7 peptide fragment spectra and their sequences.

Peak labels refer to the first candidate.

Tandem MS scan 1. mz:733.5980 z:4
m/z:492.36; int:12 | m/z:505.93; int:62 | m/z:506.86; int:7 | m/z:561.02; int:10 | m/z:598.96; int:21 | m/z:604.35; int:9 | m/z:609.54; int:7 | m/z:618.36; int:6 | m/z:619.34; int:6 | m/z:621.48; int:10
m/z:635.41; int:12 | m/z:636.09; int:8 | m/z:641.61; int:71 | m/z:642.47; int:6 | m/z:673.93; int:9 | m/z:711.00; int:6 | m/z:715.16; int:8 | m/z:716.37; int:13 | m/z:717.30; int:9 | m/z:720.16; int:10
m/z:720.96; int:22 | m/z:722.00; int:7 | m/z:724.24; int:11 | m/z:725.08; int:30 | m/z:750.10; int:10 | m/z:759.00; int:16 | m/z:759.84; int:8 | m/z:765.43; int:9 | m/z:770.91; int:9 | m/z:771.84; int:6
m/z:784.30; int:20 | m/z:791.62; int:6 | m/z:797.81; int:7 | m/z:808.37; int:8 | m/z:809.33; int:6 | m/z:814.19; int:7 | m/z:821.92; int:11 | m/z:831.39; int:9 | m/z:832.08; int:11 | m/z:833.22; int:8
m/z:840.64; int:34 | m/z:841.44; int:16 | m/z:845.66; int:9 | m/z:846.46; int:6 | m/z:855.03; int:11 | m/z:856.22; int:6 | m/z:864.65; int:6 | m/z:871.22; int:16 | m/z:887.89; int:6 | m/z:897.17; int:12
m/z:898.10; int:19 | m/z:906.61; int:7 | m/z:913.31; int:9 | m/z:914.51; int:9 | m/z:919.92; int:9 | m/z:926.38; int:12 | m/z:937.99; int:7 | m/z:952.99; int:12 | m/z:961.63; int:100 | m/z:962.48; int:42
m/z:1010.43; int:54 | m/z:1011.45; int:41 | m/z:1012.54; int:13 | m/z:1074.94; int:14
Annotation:
mz,ion
492.36,y4
784.30,y6
913.31,y7
1010.43,y8
505.93,y8 2+
724.24,b6
840.64,b15 2+
961.63,b17 2+
641.61,b17 3+
759.00,y12 2+ or b14 2+
919.92,b24 3+ or y16-H2O 2+
1011.45,y8 M+1
Putative IDs: {"NVEIMHIHTEGPGTYNQPEYEGIFR": "very strong"}
Chemical formula: C130H191N35O41S | Calculated monoisotopic mass: 2930.3657 Da

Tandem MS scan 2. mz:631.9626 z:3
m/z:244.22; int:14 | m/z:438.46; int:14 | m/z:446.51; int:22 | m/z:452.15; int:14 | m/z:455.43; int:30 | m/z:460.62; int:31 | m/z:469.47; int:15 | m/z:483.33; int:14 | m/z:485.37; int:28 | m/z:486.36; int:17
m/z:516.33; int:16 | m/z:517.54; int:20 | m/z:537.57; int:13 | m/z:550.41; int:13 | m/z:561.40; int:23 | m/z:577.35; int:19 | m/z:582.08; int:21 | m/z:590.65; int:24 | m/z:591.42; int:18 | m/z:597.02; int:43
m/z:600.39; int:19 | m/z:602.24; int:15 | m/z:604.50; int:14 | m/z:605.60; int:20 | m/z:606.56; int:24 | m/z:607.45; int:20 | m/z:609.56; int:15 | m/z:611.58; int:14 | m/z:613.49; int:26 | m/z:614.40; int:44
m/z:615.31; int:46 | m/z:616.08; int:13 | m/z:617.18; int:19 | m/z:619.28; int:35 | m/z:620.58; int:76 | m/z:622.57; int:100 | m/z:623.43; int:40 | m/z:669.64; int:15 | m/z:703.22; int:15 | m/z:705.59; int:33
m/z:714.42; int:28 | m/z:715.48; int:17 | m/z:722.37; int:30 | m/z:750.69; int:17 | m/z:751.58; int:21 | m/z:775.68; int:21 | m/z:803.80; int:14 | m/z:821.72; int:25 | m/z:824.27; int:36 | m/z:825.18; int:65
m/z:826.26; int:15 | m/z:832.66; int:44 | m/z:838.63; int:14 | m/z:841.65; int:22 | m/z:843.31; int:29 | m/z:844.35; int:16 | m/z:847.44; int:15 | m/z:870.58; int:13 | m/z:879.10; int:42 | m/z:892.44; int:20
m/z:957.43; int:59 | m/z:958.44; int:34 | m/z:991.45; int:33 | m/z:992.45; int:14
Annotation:
mz,ion
485.37,y3
600.39,y4
714.42,y5
843.31,y6
957.43,y7
821.72,y13 2+
879.10,y14 2+
824.27,b7
469.47,b8 2+
705.59,b12 2+
844.35,y6 M+1
958.44,y7 M+1
Putative IDs: {"HDDKLNTLNENDYFR": "very strong"}
Chemical formula: C81H120N24O29 | Calculated monoisotopic mass: 1892.8653 Da

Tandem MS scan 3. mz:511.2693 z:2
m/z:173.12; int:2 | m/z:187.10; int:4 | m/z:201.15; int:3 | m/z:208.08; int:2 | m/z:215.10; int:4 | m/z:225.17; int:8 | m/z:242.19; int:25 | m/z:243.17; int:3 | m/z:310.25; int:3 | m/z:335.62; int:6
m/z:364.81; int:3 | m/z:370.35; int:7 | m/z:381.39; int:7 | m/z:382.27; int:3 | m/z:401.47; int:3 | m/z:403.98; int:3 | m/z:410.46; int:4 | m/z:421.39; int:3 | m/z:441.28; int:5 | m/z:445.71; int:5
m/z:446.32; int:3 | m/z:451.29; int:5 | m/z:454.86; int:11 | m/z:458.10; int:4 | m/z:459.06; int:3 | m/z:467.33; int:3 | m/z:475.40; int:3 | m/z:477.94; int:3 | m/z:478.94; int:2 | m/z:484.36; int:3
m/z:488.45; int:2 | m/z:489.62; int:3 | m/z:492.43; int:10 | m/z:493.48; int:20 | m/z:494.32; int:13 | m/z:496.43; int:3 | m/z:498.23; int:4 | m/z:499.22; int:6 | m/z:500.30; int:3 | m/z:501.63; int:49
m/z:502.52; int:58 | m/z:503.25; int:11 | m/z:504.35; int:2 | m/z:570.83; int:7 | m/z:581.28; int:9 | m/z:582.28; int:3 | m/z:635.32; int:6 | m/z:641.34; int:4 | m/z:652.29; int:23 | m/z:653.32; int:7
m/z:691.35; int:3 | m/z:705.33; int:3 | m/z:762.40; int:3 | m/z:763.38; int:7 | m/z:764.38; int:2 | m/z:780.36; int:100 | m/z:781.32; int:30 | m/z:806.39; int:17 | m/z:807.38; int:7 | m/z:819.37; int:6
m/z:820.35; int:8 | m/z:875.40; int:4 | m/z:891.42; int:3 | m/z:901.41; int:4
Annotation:
mz,ion
310.25,y2
581.28,y5
652.29,y6
780.36,y7
454.86,y8 2+
242.19,b2
370.35,b3
441.28,b4
641.34,b6
875.40,b8
635.32,y6-NH3
762.40,y7-H2O
763.38,y7-NH3
891.42,y8-NH3
225.17,b2-NH3
502.52,parent-H2O 2+
503.25,parent-NH3 2+
582.28,y5 M+1
653.32,y6 M+1
764.38,y7-NH3 M+1
781.32,y7 M+1
Putative IDs: {"LQQAAEAYK": "very strong"}
Chemical formula: C45H72N12O15 | Calculated monoisotopic mass: 1020.5240 Da

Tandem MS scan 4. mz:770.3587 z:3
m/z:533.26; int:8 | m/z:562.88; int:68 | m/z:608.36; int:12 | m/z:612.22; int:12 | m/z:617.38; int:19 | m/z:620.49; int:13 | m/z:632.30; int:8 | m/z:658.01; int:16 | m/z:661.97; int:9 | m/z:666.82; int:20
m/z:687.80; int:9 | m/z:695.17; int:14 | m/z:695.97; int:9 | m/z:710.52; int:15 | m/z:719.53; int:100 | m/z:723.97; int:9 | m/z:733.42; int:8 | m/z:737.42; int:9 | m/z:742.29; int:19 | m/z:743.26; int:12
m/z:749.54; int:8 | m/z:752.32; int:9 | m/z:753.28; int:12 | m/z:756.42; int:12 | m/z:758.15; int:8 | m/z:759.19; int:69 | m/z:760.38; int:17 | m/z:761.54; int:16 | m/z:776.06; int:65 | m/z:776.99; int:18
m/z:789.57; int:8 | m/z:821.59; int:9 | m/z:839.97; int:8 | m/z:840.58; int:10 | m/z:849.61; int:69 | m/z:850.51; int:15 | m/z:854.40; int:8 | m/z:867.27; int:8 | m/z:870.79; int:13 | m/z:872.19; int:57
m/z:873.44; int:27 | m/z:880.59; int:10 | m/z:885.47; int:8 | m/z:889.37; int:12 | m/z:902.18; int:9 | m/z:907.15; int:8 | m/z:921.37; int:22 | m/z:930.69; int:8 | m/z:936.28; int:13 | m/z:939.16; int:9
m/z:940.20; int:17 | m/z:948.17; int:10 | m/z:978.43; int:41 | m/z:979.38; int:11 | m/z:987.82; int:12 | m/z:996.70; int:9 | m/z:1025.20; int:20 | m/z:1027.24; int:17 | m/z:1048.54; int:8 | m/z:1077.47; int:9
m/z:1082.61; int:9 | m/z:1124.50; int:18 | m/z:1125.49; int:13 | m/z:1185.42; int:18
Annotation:
mz,ion
1027.24,y8
1124.50,y9
562.88,y9 2+
620.49,y10 2+
719.53,y12 2+
776.06,y13 2+
849.61,y14 2+
612.22,b6
759.19,b7
872.19,b8
1185.42,b11
760.38,b7 M+1
1125.49,y9 M+1
Putative IDs: {"ADDNPVFLPTDPPYTWMMAK": "strong"}
Chemical formula: C106H153N23O31S2 | Calculated monoisotopic mass: 2308.0544 Da

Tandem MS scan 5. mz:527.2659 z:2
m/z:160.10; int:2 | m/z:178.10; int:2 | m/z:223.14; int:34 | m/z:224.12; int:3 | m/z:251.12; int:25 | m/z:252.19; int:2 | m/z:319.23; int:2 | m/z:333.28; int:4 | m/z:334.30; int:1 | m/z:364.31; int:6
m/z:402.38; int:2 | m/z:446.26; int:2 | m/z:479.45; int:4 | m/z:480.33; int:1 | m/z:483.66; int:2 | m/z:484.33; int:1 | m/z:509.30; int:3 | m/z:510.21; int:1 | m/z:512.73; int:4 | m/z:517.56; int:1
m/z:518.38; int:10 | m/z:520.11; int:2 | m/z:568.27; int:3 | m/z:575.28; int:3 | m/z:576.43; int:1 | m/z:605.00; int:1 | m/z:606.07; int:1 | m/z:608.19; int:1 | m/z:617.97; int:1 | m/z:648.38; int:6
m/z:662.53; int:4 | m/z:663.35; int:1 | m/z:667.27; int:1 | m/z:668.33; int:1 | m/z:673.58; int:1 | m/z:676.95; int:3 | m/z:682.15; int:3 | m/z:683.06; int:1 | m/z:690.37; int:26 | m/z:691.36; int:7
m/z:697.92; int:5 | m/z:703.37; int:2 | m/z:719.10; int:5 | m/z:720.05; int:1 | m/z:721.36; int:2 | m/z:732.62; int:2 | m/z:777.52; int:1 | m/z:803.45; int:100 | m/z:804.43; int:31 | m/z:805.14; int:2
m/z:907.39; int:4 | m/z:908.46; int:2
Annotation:
mz,ion
333.28,y2
446.26,y3
575.28,y4
690.37,y5
803.45,y6
402.38,y6 2+
251.12,b2
364.31,b3
479.45,b4
721.36,b6
907.39,b7
223.14,a2
518.38,parent-H2O 2+
480.33,b4 M+1
576.43,y4 M+1
691.36,y5 M+1
804.43,y6 M+1
908.46,b7 M+1
Putative IDs: {"SYLDELWK": "very strong"}
Chemical formula: C50H72N10O15 | Calculated monoisotopic mass: 1052.5179 Da

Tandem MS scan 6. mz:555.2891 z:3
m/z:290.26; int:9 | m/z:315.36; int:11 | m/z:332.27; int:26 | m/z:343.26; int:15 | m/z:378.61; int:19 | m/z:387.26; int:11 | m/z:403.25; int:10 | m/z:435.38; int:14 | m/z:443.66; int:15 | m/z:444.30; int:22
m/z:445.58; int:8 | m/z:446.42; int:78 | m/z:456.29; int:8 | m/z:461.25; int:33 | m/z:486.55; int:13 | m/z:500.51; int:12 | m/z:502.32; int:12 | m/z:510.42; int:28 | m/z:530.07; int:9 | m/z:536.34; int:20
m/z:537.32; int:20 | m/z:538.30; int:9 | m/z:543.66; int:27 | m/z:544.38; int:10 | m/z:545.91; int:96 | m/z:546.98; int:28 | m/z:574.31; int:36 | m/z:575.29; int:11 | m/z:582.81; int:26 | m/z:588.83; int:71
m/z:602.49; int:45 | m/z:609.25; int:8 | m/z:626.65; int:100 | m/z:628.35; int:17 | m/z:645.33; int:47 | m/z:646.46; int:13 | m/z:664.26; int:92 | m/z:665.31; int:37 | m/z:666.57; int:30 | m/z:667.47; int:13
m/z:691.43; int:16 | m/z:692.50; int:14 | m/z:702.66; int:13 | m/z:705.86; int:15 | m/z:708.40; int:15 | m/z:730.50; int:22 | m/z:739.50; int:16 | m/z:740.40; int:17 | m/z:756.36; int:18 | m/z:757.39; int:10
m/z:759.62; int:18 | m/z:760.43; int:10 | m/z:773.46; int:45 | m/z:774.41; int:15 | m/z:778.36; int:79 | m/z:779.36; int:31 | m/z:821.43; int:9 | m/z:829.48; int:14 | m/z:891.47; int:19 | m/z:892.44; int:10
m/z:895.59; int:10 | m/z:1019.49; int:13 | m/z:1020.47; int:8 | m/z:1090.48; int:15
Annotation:
mz,ion
332.27,y3
1090.48,y10
545.91,y10 2+
574.31,b5
502.32,b9 2+
666.57,b12 2+
759.62,b14 2+
445.58,b8 2+ or y8 2+
461.25,y4 or b4
602.49,y11 2+ or b11 2+
575.29,b5 M+1
Putative IDs: {"VIM(ox)TLLSDNLSEGQK": "strong"}
Chemical formula: C70H122N18O26S | Calculated monoisotopic mass: 1662.8498 Da

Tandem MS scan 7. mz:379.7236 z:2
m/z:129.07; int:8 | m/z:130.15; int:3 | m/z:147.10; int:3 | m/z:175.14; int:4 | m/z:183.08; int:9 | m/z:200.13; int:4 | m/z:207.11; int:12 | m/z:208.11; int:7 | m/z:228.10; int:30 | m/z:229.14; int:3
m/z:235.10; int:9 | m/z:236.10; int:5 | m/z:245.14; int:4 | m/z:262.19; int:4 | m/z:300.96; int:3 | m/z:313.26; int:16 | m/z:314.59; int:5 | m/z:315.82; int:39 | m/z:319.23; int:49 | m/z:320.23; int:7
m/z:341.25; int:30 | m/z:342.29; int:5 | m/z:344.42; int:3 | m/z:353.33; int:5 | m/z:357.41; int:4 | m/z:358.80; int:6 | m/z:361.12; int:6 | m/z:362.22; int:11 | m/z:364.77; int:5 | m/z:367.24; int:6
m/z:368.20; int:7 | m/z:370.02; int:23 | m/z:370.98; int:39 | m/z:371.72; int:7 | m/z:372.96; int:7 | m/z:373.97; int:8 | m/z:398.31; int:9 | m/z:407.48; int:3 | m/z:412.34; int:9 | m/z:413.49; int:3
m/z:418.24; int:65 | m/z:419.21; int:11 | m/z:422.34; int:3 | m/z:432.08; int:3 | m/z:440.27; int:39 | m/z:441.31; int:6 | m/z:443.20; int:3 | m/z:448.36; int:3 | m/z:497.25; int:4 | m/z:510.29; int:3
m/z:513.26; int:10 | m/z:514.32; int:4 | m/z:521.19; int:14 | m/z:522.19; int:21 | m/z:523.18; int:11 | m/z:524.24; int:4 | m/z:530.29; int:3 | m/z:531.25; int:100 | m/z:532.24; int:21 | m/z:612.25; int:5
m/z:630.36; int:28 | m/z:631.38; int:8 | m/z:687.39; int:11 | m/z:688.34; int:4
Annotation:
mz,ion
147.10,y1
262.19,y2
319.23,y3
418.24,y4
531.25,y5
630.36,y6
315.82,y6 2+
687.39,y7
129.07,b2
228.10,b3
341.25,b4
440.27,b5
497.25,b6
245.14,y2-NH3
513.26,y5-H2O
422.34,b5-H2O
200.13,a3
313.26,a4
370.98,parent-H2O 2+
419.21,y4 M+1
441.31,b5 M+1
532.24,y5 M+1
631.38,y6 M+1
688.34,y7 M+1
Putative IDs: {"AGVLVGDK": "very strong"}
Chemical formula: C33H59N9O11 | Calculated monoisotopic mass: 757.4334 Da

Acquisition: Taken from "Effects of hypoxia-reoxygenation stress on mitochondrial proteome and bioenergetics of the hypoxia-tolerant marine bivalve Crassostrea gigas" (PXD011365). The sample was obtained from Magallana gigas. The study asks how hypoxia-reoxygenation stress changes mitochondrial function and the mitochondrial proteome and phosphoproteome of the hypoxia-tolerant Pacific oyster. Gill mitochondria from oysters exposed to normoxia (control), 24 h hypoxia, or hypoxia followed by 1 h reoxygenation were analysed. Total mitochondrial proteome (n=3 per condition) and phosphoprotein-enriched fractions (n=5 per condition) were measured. Proteins were digested with trypsin. Fragment tolerance: 0.5 m/z.